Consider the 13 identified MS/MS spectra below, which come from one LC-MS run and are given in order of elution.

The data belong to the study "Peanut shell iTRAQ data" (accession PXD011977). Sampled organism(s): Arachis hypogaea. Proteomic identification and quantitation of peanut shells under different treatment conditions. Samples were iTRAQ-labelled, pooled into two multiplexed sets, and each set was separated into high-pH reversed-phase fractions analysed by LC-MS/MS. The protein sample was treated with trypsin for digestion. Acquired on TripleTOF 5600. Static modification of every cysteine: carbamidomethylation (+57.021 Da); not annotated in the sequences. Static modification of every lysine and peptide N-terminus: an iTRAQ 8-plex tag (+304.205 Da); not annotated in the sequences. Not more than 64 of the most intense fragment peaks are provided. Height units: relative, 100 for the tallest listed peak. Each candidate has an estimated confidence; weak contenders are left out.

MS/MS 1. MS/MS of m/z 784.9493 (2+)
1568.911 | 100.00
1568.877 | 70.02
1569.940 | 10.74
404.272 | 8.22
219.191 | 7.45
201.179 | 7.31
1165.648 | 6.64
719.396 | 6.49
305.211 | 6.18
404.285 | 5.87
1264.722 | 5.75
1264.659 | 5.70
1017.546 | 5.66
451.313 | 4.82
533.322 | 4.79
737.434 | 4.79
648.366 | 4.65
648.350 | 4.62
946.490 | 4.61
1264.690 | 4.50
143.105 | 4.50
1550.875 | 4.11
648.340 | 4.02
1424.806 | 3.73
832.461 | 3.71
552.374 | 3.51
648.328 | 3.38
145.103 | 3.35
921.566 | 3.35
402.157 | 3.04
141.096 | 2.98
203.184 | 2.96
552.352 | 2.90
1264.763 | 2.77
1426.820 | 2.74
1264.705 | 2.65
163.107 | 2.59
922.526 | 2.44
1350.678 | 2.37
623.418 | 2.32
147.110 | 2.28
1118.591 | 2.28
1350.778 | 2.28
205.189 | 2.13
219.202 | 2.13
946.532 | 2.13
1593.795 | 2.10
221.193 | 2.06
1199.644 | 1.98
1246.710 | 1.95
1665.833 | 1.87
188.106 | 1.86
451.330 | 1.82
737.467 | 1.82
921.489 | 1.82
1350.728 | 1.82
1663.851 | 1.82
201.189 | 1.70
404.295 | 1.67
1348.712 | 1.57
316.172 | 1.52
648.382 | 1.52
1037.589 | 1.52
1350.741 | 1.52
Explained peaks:
451.313: y1 +K
552.374: y2 +T
737.434: y4 +NA
921.566: y6 +AL
1165.648: y8 +ED
404.285: b1 +V
533.322: b2 +E
648.350: b3 +D
719.396: b4 +A
832.461: b5 +L
946.532: b6 +N
1017.546: b7 +A
1118.591: b8 +T
1568.911: precursor
305.211: cleaved tag
What it could be:
#1 VEDALNATK	99%
Formula: C54[13C]14H117N17[15N]2O22 | Cleavages seen: 8 of 8 | Observed mass: 1567.884 Da

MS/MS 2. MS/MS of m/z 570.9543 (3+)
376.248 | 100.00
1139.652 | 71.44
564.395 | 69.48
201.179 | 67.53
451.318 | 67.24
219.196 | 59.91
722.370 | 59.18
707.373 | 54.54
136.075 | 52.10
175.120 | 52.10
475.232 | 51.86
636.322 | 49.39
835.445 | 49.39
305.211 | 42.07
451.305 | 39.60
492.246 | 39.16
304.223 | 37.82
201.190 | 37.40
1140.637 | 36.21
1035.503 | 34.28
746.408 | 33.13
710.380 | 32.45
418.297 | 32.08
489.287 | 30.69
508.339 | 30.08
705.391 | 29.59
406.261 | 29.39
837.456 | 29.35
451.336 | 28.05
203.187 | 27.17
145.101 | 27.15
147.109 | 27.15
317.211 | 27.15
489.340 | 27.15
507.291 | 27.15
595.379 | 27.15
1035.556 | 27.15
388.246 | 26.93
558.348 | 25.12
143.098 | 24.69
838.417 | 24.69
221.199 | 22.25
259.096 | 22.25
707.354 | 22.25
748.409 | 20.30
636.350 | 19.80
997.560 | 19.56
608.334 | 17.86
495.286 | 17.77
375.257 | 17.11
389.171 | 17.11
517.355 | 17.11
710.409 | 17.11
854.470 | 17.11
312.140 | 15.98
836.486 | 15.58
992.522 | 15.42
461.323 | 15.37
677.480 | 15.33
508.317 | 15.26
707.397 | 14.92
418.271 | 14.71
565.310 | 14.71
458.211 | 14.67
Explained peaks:
451.318: y1 +K
508.339: y2 +G
595.379: y3 +S
710.409: y4 +D
376.248: b1 +A
507.291: b2 +M
636.322: b3 +E
707.373: b4 +A
838.417: b5 +M
489.287: b2-H2O
608.334: a3
136.075: Imm-Y
305.211: cleaved tag
What it could be:
#1 AMEAMYDSGK	99%
Formula: C59[13C]14H119N17[15N]2O23S2 | Cleavages seen: 9 of 9 | Observed mass: 1709.841 Da

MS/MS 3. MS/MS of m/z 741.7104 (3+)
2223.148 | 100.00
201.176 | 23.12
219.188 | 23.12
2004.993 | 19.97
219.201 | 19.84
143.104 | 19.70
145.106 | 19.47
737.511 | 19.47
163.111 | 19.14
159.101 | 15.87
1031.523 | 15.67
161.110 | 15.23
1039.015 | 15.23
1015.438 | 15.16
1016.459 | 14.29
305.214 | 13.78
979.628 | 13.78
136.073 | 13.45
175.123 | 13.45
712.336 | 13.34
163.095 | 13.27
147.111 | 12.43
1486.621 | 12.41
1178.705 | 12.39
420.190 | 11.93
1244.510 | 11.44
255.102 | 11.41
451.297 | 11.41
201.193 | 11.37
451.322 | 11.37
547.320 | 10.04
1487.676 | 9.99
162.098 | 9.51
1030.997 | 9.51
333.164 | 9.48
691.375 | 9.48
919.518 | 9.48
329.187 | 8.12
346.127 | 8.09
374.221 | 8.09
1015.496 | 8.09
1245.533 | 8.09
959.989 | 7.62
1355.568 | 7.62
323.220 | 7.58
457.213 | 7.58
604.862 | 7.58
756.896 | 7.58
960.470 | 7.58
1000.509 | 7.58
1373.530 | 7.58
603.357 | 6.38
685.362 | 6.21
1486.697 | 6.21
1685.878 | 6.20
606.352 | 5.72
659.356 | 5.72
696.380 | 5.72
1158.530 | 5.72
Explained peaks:
712.336: y5
1015.438: y8 +SSE
1244.510: y11 +GGD
1373.530: y12 +E
1486.621: y13 +L
737.511: b1 +K
979.628: b3 +LE
604.862: b6++ +GGD
420.190: y3-NH3
1355.568: y12-H2O
2223.148: precursor
What it could be:
#1 KLEGGDSSEFQFDR	90%
Formula: C83[13C]14H151N25[15N]2O32 | Cleavages seen: 5 of 13 | Observed mass: 2222.109 Da

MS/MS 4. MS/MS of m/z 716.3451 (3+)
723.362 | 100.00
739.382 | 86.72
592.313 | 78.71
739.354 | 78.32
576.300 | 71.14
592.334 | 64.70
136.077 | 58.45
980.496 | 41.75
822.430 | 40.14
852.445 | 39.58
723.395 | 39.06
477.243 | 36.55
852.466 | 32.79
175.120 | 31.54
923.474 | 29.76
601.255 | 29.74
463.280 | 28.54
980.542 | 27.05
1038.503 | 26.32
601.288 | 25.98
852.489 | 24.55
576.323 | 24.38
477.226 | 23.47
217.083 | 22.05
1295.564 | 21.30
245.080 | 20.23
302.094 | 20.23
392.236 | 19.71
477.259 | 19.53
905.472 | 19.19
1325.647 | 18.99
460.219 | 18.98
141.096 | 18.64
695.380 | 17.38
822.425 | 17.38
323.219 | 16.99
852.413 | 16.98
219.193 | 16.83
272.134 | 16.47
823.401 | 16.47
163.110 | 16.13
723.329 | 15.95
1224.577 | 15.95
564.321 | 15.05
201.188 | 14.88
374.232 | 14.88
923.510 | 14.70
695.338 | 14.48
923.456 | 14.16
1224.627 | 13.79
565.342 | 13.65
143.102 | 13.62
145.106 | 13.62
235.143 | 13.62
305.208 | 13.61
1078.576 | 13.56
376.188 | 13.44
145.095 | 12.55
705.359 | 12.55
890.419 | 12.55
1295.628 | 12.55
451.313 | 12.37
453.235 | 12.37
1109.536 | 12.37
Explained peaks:
175.120: y1 +R
376.188: y3 +SN
477.243: y4 +T
576.300: y5 +V
739.382: y6 +Y
852.466: y7 +I
923.510: y8 +A
1325.647: y12
463.280: b2 +SA
592.334: b3 +E
723.362: b4 +M
822.430: b5 +V
923.474: b6 +T
1038.503: b7 +D
1224.577: b9 +EG
1295.628: b10 +A
272.134: y2-NH3
460.219: y4-NH3
705.359: b4-H2O
905.472: b6-H2O
564.321: a3
217.083: internal-TD
245.080: internal-DE
136.077: Imm-Y
What it could be:
#1 SAEMVTDEGAIYVTSNR	99%
Formula: C83[13C]7H147N24[15N]O33S | Cleavages seen: 13 of 16 | Observed mass: 2146.013 Da

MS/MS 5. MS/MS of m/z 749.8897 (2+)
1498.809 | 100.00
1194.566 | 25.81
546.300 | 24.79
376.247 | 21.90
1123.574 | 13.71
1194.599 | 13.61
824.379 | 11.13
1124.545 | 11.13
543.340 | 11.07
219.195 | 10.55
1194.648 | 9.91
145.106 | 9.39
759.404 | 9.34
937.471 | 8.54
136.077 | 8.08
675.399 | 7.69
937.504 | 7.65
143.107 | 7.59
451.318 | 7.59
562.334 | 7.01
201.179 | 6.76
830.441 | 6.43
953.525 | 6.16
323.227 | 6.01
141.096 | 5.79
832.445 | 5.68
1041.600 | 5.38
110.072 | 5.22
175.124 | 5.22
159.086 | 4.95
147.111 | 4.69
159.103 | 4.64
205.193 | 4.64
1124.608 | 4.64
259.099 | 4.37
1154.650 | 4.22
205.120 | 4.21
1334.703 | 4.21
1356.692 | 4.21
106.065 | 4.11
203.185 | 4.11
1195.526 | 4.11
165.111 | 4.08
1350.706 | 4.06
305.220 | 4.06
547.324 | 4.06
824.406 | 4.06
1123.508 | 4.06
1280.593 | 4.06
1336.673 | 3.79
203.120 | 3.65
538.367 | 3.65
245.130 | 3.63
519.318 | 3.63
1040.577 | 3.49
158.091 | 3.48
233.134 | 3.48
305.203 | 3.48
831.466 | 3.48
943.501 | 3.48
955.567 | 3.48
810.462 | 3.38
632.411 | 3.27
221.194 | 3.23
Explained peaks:
546.300: y5
824.379: y7 +YD
937.471: y8 +L
1123.574: y9 +W
376.247: b1 +A
562.334: b2 +W
158.091: y1-NH3
136.077: Imm-Y
What it could be:
#1 AWLYDNLGSR	90%
Formula: C61[13C]7H103N18[15N]O19 | Cleavages seen: 4 of 9 | Observed mass: 1497.765 Da

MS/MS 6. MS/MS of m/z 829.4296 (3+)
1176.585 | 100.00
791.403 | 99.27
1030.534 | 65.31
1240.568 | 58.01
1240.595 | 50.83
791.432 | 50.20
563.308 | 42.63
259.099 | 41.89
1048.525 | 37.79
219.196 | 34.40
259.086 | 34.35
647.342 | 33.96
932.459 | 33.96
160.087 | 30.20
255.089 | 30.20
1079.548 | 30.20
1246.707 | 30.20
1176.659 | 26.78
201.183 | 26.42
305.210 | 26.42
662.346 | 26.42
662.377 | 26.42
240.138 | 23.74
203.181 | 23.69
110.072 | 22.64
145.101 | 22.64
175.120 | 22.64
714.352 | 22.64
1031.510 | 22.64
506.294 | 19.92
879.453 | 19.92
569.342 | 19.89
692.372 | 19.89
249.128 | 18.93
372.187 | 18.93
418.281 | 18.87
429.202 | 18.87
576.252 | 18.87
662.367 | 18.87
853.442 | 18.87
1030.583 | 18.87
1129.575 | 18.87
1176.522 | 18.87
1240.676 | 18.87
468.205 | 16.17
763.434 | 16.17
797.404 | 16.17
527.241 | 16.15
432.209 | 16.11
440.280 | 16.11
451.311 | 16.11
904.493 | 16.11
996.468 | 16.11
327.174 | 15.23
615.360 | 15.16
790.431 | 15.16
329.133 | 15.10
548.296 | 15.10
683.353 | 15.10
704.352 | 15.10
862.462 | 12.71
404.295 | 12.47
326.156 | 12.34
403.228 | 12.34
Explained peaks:
175.120: y1 +R
647.342: y6
996.468: y9 +TTM[Oxidation]
1240.595: y11 +PF
506.294: b3 +SGG
563.308: b4 +G
662.377: b5 +V
791.432: b6 +E
904.493: b7 +L
1246.707: b11
1079.548: y10-CH4SO
1030.534: b9-H2O
305.210: cleaved tag
What it could be:
#1 SGGGVELGSVVPFTTM[Oxidation]QSAVSR	90%
Formula: C99[13C]7H176N29[15N]O36S | Cleavages seen: 9 of 21 | Observed mass: 2485.267 Da

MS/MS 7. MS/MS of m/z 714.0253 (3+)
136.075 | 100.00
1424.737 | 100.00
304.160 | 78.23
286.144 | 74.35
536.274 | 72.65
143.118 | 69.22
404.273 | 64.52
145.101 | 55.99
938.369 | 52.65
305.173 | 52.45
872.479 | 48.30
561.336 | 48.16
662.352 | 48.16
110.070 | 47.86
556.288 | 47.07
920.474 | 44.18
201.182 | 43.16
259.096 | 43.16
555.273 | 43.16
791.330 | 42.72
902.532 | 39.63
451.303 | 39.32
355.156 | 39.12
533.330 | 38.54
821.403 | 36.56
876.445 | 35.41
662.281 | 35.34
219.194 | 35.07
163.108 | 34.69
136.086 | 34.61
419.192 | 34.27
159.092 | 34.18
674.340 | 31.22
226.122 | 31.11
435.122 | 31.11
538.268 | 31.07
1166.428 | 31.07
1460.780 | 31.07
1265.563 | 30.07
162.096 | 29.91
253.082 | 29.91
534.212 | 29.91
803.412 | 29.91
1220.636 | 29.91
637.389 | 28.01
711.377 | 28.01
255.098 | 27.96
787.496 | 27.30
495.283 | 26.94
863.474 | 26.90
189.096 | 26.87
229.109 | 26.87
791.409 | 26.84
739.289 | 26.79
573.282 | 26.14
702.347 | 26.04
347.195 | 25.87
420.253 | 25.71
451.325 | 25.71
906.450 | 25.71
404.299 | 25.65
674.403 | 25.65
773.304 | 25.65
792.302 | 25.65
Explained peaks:
347.195: y3 +ATR
561.336: y5 +TL
674.403: y6 +I
787.496: y7 +I
902.532: y8 +D
1220.636: y11 +SCA
536.274: b2 +AC
821.403: b5 +PST
920.474: b6 +V
702.347: b4-H2O
803.412: b5-H2O
What it could be:
#1 ACPSTVSCADIITLATR	90%
Formula: C82[13C]7H154N25[15N]O30S2 | Cleavages seen: 8 of 16 | Observed mass: 2139.054 Da

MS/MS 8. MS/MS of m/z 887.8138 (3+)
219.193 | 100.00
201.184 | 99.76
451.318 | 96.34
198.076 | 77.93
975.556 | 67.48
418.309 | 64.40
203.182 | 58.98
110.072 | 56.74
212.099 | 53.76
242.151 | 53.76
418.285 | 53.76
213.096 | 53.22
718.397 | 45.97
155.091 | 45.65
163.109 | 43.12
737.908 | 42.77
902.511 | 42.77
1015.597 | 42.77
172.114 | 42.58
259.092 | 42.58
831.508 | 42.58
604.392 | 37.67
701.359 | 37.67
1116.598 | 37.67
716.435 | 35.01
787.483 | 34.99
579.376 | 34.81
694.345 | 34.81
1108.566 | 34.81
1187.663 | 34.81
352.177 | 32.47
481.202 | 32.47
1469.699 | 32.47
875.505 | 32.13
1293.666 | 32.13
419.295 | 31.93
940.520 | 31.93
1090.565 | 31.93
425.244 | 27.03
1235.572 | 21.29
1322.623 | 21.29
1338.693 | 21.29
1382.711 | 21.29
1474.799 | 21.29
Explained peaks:
451.318: y1 +K
579.376: y2 +Q
716.435: y3 +H
787.483: y4 +A
902.511: y5 +D
1015.597: y6 +L
1474.799: y10
737.908: y10++
831.508: b4
975.556: b6 +GS
110.072: Imm-H
What it could be:
#1 IWNLGSPDPNFTLDAHQK	99%
Formula: C107[13C]14H185N31[15N]2O34 | Cleavages seen: 9 of 17 | Observed mass: 2660.420 Da

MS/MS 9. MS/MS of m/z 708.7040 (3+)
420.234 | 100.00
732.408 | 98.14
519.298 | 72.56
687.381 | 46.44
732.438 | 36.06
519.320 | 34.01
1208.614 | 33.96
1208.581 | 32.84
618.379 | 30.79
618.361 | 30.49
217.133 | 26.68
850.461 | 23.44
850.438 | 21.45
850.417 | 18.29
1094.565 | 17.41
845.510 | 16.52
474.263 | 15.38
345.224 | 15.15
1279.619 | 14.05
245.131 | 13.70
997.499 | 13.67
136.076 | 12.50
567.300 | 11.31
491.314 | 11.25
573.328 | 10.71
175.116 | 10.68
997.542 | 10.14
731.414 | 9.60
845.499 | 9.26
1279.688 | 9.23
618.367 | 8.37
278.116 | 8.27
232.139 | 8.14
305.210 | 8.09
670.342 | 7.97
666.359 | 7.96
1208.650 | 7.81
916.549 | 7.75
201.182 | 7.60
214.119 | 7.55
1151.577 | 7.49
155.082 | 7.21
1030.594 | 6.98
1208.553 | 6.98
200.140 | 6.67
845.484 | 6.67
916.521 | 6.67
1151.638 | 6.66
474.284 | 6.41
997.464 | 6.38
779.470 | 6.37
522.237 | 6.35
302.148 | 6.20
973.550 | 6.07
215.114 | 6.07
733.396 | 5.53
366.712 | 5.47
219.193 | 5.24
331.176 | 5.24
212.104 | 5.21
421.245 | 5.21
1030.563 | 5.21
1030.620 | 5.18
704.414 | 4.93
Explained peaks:
175.116: y1 +R
232.139: y2 +G
345.224: y3 +L
474.263: y4 +E
573.328: y5 +V
687.381: y6 +N
850.438: y7 +Y
997.499: y8 +F
1094.565: y9 +P
1151.577: y10 +G
1208.614: y11 +G
1279.619: y12 +A
420.234: b1 +D
519.298: b2 +V
618.379: b3 +V
732.408: b4 +N
845.499: b5 +L
916.549: b6 +A
973.550: b7 +G
1030.594: b8 +G
215.114: y2-NH3
670.342: y6-NH3
567.300: y10-H2O++
491.314: a2
155.082: internal-GP
212.104: internal-GGP
214.119: internal-VN
302.148: internal-GPF
136.076: Imm-Y
305.210: cleaved tag
What it could be:
#1 DVVNLAGGPFYNVELGR	99%
Formula: C89[13C]7H150N25[15N]O28 | Cleavages seen: 16 of 16 | Observed mass: 2123.090 Da

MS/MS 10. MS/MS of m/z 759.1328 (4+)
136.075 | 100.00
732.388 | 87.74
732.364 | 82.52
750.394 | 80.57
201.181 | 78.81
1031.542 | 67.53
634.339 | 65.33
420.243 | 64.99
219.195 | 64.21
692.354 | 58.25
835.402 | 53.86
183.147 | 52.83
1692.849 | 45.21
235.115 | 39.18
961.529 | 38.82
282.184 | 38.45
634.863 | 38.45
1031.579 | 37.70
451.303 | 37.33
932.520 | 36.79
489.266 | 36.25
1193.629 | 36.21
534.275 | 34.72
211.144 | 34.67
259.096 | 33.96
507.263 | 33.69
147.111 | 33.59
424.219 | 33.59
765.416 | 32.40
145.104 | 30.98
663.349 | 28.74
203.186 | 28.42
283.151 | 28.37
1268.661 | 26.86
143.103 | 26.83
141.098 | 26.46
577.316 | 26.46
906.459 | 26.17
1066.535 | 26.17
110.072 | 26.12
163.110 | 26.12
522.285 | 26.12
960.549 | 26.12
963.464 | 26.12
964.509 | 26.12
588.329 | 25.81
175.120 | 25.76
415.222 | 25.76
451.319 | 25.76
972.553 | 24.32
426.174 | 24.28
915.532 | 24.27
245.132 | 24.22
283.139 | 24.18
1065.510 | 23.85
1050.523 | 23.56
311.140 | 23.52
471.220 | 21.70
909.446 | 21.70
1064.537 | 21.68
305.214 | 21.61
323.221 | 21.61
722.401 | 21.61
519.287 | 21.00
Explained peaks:
451.319: y1 +K
634.339: y8++
1692.849: y11 +YFD
420.243: b1 +D
507.263: b2 +S
663.349: b4 +VG
750.394: b5 +S
960.549: b7 +PI
1031.579: b8 +A
577.316: y7-NH3++
489.266: b2-H2O
588.329: b3-H2O
732.388: b5-H2O
722.401: a5
282.184: internal-PIA
136.075: Imm-Y
305.214: cleaved tag
What it could be:
#1 DSVGSPIAYFYFDPYSRPSEK	90%
Formula: C127[13C]14H205N31[15N]2O41 | Cleavages seen: 9 of 20 | Observed mass: 3032.502 Da

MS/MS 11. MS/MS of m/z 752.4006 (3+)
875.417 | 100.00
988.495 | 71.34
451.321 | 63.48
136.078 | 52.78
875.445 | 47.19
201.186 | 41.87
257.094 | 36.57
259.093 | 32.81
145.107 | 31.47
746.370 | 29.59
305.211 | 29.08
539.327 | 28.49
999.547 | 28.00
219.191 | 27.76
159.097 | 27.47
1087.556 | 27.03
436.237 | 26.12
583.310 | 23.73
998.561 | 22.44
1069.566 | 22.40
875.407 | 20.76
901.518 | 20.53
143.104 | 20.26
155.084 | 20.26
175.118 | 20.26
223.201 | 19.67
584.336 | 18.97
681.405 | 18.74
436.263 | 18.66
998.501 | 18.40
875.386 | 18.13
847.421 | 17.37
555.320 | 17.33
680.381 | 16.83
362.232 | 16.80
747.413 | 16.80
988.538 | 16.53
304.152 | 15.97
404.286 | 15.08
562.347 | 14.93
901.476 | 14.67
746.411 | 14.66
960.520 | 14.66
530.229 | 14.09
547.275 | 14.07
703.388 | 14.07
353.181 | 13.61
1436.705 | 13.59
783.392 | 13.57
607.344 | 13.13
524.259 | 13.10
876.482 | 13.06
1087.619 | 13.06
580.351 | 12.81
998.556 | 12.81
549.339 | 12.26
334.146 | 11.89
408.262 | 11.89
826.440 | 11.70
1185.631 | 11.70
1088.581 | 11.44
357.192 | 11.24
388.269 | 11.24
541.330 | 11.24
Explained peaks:
580.351: y2 +EK
681.405: y3 +T
901.476: y5 +GY
1069.566: y7 +AP
436.237: b1 +M
583.310: b2 +F
746.370: b3 +Y
875.417: b4 +E
988.495: b5 +I
1087.556: b6 +V
562.347: y2-H2O
826.440: y4-H2O
555.320: a2
847.421: a4
746.411: precursor-H2O+++
What it could be:
#1 MFYEIVVAPGYTEK	99%
Formula: C92[13C]14H163N21[15N]2O28S | Cleavages seen: 10 of 13 | Observed mass: 2254.180 Da

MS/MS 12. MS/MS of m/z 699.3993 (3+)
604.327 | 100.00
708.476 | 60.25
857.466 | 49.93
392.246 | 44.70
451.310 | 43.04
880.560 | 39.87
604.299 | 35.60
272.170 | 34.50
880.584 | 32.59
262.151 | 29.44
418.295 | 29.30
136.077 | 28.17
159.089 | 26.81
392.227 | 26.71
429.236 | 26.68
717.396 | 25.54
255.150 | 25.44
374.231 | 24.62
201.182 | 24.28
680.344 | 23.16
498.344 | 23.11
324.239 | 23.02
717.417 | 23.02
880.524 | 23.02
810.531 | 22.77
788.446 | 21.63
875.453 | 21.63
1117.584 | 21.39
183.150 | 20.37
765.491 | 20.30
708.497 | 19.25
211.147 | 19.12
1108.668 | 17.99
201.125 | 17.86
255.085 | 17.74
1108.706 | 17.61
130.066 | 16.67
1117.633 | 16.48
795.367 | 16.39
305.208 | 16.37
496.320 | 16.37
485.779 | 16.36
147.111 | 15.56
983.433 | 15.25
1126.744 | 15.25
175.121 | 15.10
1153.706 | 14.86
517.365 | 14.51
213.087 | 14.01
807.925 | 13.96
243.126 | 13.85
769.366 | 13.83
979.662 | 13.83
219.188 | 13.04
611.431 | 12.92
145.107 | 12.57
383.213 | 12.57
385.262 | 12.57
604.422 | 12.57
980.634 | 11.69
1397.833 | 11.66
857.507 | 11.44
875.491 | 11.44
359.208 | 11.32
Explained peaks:
175.121: y1 +R
272.170: y2 +P
385.262: y3 +I
498.344: y4 +L
611.431: y5 +I
708.476: y6 +P
880.560: y8 +AT
1108.668: y10 +EV
392.246: b1 +S
604.327: b3 +PD
717.417: b4 +I
788.446: b5 +A
875.491: b6 +S
1117.584: b8 +LE
255.150: y2-NH3
857.466: b6-H2O
429.236: internal-SLEV
What it could be:
#1 SPDIASLEVATPILIPR	99%
Formula: C88[13C]7H162N23[15N]O28 | Cleavages seen: 14 of 16 | Observed mass: 2095.176 Da

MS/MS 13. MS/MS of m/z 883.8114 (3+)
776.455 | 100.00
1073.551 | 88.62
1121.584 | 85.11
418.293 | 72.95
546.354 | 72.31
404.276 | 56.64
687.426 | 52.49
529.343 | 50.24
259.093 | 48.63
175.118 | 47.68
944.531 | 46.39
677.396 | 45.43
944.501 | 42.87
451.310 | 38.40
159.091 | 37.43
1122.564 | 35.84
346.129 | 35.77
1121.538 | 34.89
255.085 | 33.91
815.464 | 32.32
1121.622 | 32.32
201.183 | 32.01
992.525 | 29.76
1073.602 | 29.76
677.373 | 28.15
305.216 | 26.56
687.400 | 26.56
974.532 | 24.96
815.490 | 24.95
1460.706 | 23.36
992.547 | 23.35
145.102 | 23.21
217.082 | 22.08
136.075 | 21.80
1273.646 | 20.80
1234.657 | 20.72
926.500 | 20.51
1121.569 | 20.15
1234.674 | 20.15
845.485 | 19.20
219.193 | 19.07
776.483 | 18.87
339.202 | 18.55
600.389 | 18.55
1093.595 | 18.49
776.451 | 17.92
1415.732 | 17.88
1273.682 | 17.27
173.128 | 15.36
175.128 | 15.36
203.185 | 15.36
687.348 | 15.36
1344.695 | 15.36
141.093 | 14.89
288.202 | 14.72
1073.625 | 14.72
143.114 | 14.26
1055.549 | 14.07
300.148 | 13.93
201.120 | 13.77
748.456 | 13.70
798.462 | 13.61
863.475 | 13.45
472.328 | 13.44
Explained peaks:
175.118: y1 +R
288.202: y2 +L
472.328: y4 +AL
529.343: y5 +G
600.389: y6 +A
687.426: y7 +S
815.464: y8 +Q
944.501: y9 +E
1073.551: y10 +E
1273.682: y12 +SL
1344.695: y13 +A
1415.732: y14 +A
418.293: b1 +I
546.354: b2 +Q
677.396: b3 +M
776.455: b4 +V
992.547: b6 +SE
1121.584: b7 +E
1234.657: b8 +I
798.462: y8-NH3
926.500: y9-H2O
1055.549: y10-H2O
845.485: b5-H2O
974.532: b6-H2O
217.082: internal-SE
259.093: internal-EE
What it could be:
#1 IQMVSEEIAASLEEQSAGALLR	99%
Formula: C106[13C]7H193N30[15N]O39S | Cleavages seen: 18 of 21 | Observed mass: 2648.412 Da